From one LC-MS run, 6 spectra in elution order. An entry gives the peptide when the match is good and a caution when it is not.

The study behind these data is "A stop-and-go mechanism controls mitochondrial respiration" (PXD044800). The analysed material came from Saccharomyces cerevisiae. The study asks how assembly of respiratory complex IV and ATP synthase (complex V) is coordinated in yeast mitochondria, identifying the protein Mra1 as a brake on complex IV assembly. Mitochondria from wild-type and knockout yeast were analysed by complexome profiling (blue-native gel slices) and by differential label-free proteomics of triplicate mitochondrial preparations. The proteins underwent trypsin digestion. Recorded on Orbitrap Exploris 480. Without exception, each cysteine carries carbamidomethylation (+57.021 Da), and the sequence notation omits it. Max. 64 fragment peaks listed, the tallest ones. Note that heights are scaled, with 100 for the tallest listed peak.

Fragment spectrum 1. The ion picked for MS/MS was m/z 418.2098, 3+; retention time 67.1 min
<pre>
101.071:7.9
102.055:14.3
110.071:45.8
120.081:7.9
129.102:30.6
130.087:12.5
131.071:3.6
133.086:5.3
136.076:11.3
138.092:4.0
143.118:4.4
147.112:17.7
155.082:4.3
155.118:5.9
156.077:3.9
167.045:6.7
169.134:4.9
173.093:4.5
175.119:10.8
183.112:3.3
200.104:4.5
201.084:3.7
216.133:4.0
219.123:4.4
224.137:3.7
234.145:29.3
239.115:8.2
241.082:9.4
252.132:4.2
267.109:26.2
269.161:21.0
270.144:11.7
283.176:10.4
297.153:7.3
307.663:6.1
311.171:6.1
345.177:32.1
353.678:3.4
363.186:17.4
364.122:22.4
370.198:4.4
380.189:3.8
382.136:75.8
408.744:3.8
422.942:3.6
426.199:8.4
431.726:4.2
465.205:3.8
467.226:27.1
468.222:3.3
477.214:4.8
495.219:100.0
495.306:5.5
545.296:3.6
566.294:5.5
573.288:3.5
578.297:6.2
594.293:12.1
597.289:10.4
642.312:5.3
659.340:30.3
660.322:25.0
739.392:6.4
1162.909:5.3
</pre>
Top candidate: HEDLVNS(-18.01)IESK (leaning); or HEDLVNSIE(-18.01)SK (doubtful)
Ions assigned, assuming the first:
- 147.112: y1
- 234.145: y2
- 363.186: y3
- 545.296: y5
- 659.340: y6
- 267.109: b2
- 382.136: b3
- 495.219: b4
- 594.293: b5
- 129.102: y1-H2O
- 130.087: y1-NH3
- 216.133: y2-H2O
- 345.177: y3-H2O
- 173.093: y3-H2O^2
- 642.312: y6-NH3
- 364.122: b3-H2O
- 477.214: b4-H2O
- 239.115: a2
- 467.226: a4
- 566.294: a5
- 155.118: int(S(-18.01)I-CO)
- 183.112: int(S(-18.01)I)
- 297.153: int(NS(-18.01)I)
- 426.199: int(NS(-18.01)IE)
- 102.055: Imm-E
- 110.071: Imm-H

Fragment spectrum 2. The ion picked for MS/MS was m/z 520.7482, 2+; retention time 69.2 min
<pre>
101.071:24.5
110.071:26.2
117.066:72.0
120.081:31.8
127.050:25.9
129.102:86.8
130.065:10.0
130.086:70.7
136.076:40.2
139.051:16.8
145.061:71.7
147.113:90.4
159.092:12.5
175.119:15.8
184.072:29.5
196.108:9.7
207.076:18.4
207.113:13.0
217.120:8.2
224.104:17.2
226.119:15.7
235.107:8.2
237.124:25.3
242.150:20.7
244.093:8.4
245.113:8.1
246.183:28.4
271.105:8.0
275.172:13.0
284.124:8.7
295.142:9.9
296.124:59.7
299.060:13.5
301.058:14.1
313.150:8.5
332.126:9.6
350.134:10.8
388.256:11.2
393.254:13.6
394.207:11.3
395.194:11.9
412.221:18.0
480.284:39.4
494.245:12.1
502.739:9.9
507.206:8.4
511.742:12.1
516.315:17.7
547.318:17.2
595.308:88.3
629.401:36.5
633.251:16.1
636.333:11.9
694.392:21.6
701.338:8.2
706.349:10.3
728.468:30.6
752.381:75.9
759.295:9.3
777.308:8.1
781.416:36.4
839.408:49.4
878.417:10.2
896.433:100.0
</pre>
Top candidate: not identified

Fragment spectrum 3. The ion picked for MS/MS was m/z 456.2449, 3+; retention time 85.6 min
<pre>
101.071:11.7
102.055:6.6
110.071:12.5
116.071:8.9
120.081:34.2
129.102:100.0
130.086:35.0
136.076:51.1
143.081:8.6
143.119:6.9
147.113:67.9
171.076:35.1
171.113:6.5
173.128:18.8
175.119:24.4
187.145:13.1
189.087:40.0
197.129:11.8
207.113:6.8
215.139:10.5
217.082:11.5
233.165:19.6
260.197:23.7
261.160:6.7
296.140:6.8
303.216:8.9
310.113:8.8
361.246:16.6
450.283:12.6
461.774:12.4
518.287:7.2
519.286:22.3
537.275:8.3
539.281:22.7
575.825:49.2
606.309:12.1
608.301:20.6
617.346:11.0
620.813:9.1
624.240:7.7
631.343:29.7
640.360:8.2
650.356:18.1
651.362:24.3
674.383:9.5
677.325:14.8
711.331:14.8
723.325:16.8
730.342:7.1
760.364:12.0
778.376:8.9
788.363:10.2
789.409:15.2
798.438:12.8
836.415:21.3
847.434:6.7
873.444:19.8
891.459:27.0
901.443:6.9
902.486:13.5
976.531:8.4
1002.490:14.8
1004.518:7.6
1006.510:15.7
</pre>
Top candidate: (+27.99)-STLDREYITLK (leaning); or ST(+27.99)LDREYITLK (doubtful); or S(+27.99)TLDREYITLK (doubtful)
Ions assigned, assuming the first:
- 147.113: y1
- 260.197: y2
- 361.246: y3
- 461.774: y7^2
- 519.286: y8^2
- 575.825: y9^2
- 217.082: b2
- 730.342: b6
- 129.102: y1-H2O
- 130.086: y1-NH3
- 617.346: y10-H2O^2
- 189.087: a2
- 102.055: Imm-E
- 136.076: Imm-Y

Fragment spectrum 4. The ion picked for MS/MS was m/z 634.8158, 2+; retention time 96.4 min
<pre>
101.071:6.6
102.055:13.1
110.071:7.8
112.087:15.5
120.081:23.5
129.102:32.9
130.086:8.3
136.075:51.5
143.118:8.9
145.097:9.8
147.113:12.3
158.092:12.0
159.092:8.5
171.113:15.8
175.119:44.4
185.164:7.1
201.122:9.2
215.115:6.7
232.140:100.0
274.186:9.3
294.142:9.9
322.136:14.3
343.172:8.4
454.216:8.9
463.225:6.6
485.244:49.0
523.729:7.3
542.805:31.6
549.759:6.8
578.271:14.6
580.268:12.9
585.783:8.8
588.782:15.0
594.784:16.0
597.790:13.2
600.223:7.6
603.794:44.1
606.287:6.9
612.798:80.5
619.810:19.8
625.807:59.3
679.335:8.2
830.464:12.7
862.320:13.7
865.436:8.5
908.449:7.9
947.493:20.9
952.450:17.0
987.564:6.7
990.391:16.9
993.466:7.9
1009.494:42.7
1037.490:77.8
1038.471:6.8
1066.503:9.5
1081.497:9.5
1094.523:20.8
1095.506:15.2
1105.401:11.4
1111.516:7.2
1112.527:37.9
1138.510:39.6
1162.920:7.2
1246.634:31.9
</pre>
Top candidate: IGESWVITEGR plus a sodium ion in place of a proton (+21.982 Da), site not determined (fairly confident)
Ions assigned:
- 175.119: y1
- 232.140: y2
- 947.493: y8
- 549.759: y9^2
- 578.271: y10^2
- 171.113: b2
- 322.136: b3
- 908.449: b8
- 1037.490: b9
- 1094.523: b10
- 158.092: y1-NH3
- 215.115: y2-NH3
- 343.172: y3-H2O
- 1081.497: y9-NH3
- 1138.510: y10-NH3
- 143.118: a2
- 294.142: a3
- 1009.494: a9
- 625.807: precursor-H2O^2
- 102.055: Imm-E
- 112.087: Imm-R-NH3
- 159.092: Imm-W

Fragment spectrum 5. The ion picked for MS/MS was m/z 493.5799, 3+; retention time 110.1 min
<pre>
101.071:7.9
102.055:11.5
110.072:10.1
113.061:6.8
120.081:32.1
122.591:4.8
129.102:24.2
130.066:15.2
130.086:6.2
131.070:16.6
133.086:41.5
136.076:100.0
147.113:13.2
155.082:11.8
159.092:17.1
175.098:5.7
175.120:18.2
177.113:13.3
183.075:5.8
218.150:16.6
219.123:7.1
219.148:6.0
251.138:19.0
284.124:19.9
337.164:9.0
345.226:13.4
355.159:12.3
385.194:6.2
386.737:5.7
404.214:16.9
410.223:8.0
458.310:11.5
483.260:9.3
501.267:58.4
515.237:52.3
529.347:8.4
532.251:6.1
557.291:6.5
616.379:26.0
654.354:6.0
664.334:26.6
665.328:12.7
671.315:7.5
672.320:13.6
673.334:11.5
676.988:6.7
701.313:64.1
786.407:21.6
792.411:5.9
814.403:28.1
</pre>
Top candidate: GRWDWIYPGEAK at M+1 (confident)
Share of listed intensity explained: 60%
Cleavages seen: 7 of 11
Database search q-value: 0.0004
Order not shown by the fragments: G1-D4, G9-E10
Ions assigned:
- 147.113: y1
- 218.150: y2
- 404.214: y4
- 501.267: y5
- 251.138: y5^2
- 664.334: y6
- 515.237: b4
- 701.313: b5
- 814.403: b6
- 129.102: y1-H2O
- 130.086: y1-NH3
- 483.260: y5-H2O
- 786.407: a6
- 155.082: int(PG)
- 284.124: int(PGE)
- 355.159: int(PGEA)
- 102.055: Imm-E
- 136.076: Imm-Y
- 159.092: Imm-W

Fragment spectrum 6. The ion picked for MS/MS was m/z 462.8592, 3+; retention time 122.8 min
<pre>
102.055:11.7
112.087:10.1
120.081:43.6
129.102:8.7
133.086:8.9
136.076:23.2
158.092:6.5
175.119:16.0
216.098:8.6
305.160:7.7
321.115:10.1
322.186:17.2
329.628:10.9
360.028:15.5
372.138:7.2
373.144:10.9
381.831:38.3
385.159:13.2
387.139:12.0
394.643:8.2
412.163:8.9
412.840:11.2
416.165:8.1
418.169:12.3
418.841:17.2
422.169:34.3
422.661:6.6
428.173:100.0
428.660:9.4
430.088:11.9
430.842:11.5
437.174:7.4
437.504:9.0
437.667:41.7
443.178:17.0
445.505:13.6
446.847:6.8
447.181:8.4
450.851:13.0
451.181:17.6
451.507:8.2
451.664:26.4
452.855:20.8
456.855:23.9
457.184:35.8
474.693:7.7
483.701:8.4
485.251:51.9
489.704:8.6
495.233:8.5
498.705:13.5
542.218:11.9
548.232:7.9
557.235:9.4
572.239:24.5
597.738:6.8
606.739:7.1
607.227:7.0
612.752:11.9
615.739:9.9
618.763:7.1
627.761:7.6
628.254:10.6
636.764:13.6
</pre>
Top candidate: NEFGSLSEYFR with a calcium ion in place of two protons (+37.947 Da); the site is not settled (fairly confident)
Ions assigned:
- 175.119: y1
- 322.186: y2
- 485.251: y3
- 498.705: y8^2
- 572.239: y9^2
- 381.831: y9^3
- 636.764: y10^2
- 158.092: y1-NH3
- 305.160: y2-NH3
- 418.169: y6-NH3^2
- 489.704: y8-H2O^2
- 627.761: y10-H2O^2
- 628.254: y10-NH3^2
- 373.144: b3-H2O
- 216.098: a2
- 456.855: precursor-H2O^3
- 457.184: precursor-NH3^3
- 102.055: Imm-E
- 112.087: Imm-R-NH3
- 120.081: Imm-F
- 136.076: Imm-Y